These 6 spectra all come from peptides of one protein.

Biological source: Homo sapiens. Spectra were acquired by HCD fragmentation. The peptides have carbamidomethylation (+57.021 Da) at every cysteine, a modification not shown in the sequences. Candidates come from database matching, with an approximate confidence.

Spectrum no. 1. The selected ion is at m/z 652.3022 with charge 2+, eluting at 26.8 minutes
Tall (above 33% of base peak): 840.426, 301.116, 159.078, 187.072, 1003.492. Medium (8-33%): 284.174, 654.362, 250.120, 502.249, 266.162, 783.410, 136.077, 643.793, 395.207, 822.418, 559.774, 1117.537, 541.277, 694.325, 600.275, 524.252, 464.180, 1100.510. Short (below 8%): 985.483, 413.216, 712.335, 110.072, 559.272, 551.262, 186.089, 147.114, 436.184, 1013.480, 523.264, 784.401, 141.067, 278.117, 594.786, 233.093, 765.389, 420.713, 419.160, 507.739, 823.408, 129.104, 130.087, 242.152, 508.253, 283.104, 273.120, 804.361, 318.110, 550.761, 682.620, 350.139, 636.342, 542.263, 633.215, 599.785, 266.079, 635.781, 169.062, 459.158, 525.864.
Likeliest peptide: DANYGELQEHK
Assignment confidence: 0.99
Alternatives: none in contention
Fragment annotation:
147.11,y_1 +K
284.17,y_2 +H
413.22,y_3 +E
541.28,y_4 +Q
654.36,y_5 +L
783.41,y_6 +E
840.43,y_7 +G
420.71,y_7 2+
1003.49,y_8 +Y
502.25,y_8 2+
1117.54,y_9 +N
559.27,y_9 2+
594.79,y_10 2+ +A
187.07,b_2 +DA
301.12,b_3 +N
464.18,b_4 +Y
129.10,y_1-H2O
130.09,y_1-NH3
266.16,y_2-H2O
395.21,y_3-H2O
523.26,y_4-H2O
524.25,y_4-NH3
765.39,y_6-H2O
822.42,y_7-H2O
985.48,y_8-H2O
1100.51,y_9-NH3
550.76,y_9-NH3 2+
169.06,b_2-H2O
283.10,b_3-H2O
633.22,b_6-NH3
159.08,a_2
273.12,a_3
436.18,a_4
643.79,precursor-NH3 2+
186.09,internal-AN
242.15,internal-LQ
250.12,internal-NY-CO
278.12,internal-NY
350.14,internal-YGE
508.25,internal-LQEH
110.07,immonium H
136.08,immonium Y

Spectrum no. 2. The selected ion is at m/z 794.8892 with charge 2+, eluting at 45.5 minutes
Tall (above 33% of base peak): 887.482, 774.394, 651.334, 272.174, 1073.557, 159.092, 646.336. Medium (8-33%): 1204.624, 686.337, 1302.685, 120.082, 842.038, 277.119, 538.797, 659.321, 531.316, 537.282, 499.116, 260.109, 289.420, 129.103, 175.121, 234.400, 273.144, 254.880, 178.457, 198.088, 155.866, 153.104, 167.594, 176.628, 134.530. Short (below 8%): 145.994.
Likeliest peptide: EASPMWLQDMKPR
Assignment confidence: 0.99
Alternatives: none in contention
Fragment annotation:
175.12,y_1 +R
272.17,y_2 +P
531.32,y_4 +MK
646.34,y_5 +D
774.39,y_6 +Q
887.48,y_7 +L
1073.56,y_8 +W
537.28,y_8 2+
1204.62,y_9 +M
651.33,y_10 2+ +P
686.34,y_11-NH3 2+
159.09,immonium W

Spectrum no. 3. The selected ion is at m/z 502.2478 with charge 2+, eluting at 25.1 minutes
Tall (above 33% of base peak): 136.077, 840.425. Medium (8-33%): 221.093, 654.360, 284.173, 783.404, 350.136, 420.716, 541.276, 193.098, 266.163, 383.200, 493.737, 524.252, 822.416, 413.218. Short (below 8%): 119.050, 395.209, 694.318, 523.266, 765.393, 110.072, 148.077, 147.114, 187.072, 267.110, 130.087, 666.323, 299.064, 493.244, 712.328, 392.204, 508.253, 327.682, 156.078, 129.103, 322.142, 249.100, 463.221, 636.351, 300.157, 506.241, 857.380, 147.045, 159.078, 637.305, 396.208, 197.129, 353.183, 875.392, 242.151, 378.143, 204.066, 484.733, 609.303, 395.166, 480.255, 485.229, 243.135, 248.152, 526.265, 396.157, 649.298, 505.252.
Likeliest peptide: YGELQEHK
Assignment confidence: 0.99
Alternatives: none in contention
Fragment annotation:
147.11,y_1 +K
284.17,y_2 +H
413.22,y_3 +E
541.28,y_4 +Q
654.36,y_5 +L
327.68,y_5 2+
783.40,y_6 +E
392.20,y_6 2+
840.43,y_7 +G
420.72,y_7 2+
221.09,b_2 +YG
350.14,b_3 +E
463.22,b_4 +L
857.38,b_7 +QEH
129.10,y_1-H2O
130.09,y_1-NH3
266.16,y_2-H2O
395.21,y_3-H2O
523.27,y_4-H2O
524.25,y_4-NH3
636.35,y_5-H2O
765.39,y_6-H2O
383.20,y_6-H2O 2+
822.42,y_7-H2O
193.10,a_2
322.14,a_3
493.24,precursor-H2O 2+
493.74,precursor-NH3 2+
159.08,internal-GE-CO
187.07,internal-GE
242.15,internal-LQ
243.14,internal-EL
249.10,internal-EH-H2O
267.11,internal-EH
300.16,internal-GEL
395.17,internal-QEH
508.25,internal-LQEH
110.07,immonium H
136.08,immonium Y

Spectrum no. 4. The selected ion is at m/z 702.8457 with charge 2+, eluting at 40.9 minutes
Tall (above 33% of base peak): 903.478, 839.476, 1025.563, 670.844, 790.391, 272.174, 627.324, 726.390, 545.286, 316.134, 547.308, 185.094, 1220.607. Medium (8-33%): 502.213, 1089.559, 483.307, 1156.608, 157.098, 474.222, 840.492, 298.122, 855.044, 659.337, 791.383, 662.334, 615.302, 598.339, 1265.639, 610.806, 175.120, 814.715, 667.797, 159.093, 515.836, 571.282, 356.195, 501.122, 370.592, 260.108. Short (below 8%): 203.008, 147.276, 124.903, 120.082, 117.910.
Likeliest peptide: SPMWLQDM[+15.9949]KPR
Assignment confidence: 0.99
Alternatives: none in contention
Fragment annotation:
175.12,y_1 +R
272.17,y_2 +P
547.31,y_4 +M[+15.9949]K
662.33,y_5 +D
790.39,y_6 +Q
903.48,y_7 +L
1089.56,y_8 +W
545.29,y_8 2+
1220.61,y_9 +M
610.81,y_9 2+
659.34,y_10 2+ +P
185.09,b_2 +SP
316.13,b_3 +M
502.21,b_4 +W
615.30,b_5 +L
483.31,y_4-CH4SO
598.34,y_5-CH4SO
839.48,y_7-CH4SO
1025.56,y_8-CH4SO
1156.61,y_9-CH4SO
298.12,b_3-H2O
157.10,a_2
474.22,a_4
670.84,precursor-CH4SO 2+
159.09,immonium W

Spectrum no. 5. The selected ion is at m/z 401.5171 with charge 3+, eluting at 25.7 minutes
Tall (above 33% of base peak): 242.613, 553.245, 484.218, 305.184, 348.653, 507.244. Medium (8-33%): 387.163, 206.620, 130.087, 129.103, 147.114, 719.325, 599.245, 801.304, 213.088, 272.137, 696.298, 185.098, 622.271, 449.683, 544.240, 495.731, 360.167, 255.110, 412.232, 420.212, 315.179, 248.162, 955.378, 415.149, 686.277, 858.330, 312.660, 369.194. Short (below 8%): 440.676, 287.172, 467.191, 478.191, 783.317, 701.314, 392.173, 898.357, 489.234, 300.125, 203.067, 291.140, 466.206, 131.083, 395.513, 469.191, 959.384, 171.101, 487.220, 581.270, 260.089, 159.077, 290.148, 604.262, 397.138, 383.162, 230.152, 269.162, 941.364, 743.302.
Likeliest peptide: PDRDPDSDGTK
Assignment confidence: 0.99
Alternatives: none in contention
Fragment annotation:
147.11,y_1 +K
248.16,y_2 +T
305.18,y_3 +G
420.21,y_4 +D
507.24,y_5 +S
622.27,y_6 +D
719.33,y_7 +P
360.17,y_7 2+
495.73,y_9 2+ +RD
553.25,y_10 2+ +D
213.09,b_2 +PD
369.19,b_3 +R
185.10,b_3 2+
484.22,b_4 +D
242.61,b_4 2+
581.27,b_5 +P
291.14,b_5 2+
696.30,b_6 +D
348.65,b_6 2+
392.17,b_7 2+ +S
898.36,b_8 +D
449.68,b_8 2+
955.38,b_9 +G
478.19,b_9 2+
129.10,y_1-H2O
130.09,y_1-NH3
230.15,y_2-H2O
287.17,y_3-H2O
489.23,y_5-H2O
604.26,y_6-H2O
701.31,y_7-H2O
487.22,y_9-NH3 2+
544.24,y_10-H2O 2+
466.21,b_4-H2O
467.19,b_4-NH3
383.16,b_7-H2O 2+
440.68,b_8-H2O 2+
469.19,b_9-H2O 2+
395.51,precursor-H2O 3+
131.08,internal-GT-CO
159.08,internal-GT
203.07,internal-DS
260.09,internal-SDG
272.14,internal-DR
387.16,internal-DRD
415.15,internal-DPDS

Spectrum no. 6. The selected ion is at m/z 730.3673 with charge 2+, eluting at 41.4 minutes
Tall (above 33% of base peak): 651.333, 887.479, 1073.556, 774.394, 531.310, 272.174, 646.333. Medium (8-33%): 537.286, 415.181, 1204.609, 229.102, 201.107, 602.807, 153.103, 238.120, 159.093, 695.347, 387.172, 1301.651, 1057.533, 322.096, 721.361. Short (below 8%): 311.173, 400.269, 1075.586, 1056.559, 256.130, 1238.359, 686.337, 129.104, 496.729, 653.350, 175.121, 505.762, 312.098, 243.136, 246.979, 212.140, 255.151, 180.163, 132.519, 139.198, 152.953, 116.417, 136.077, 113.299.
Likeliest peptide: ASPMWLQDMKPR
Assignment confidence: 0.99
Alternatives: none in contention
Fragment annotation:
175.12,y_1 +R
272.17,y_2 +P
400.27,y_3 +K
531.31,y_4 +M
646.33,y_5 +D
774.39,y_6 +Q
887.48,y_7 +L
1073.56,y_8 +W
537.29,y_8 2+
1204.61,y_9 +M
602.81,y_9 2+
1301.65,y_10 +P
651.33,y_10 2+
256.13,b_3 +ASP
387.17,b_4 +M
686.34,b_6 +WL
255.15,y_2-NH3
238.12,b_3-H2O
721.36,precursor-H2O 2+
201.11,internal-PM-CO
229.10,internal-PM
415.18,internal-PMW
159.09,immonium W

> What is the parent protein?
V-set and transmembrane domain-containing protein 2A (VSTM2A, Q8TAG5).

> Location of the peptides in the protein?
PDRDPDSDGTK (87-97), DANYGELQEHK (131-141), YGELQEHK (134-141), EASPMWLQDMKPR (161-173), ASPMWLQDMKPR (162-173), SPMWLQDMKPR (163-173).

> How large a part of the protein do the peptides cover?
35 of 236 residues; coverage 15%.